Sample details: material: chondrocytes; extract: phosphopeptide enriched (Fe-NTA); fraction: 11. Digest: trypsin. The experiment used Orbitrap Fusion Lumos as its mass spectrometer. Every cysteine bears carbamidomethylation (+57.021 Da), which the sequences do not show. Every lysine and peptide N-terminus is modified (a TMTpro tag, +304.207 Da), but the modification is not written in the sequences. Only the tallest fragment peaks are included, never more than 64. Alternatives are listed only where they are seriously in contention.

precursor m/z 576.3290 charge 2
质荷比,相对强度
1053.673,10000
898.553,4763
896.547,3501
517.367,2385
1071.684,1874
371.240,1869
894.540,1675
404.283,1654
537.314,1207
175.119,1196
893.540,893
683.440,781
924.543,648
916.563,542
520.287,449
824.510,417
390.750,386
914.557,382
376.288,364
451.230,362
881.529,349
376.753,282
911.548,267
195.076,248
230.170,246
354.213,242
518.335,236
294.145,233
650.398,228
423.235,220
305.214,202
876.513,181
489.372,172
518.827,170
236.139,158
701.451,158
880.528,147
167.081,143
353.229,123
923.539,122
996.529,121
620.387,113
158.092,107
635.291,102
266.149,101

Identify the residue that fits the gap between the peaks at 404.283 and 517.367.
The residue matching the gap of 113.084 is leucine or isoleucine (L/I), residue mass 113.084.

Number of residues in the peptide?
Length: 7 residues.

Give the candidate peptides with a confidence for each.
- VIPS(ph)PVR (secure, 99%)

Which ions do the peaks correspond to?
158.092 = y1-NH3; 175.119 = y1; 305.214 = cleaved tag; 353.229 = y3-H2O; 354.213 = y3-NH3; 371.240 = y3; 376.288 = a1; 404.283 = b1; 489.372 = a2; 517.367 = b2; 537.314 = y5-H3PO4; 635.291 = y5; 650.398 = y6-H3PO4; 683.440 = b4-H3PO4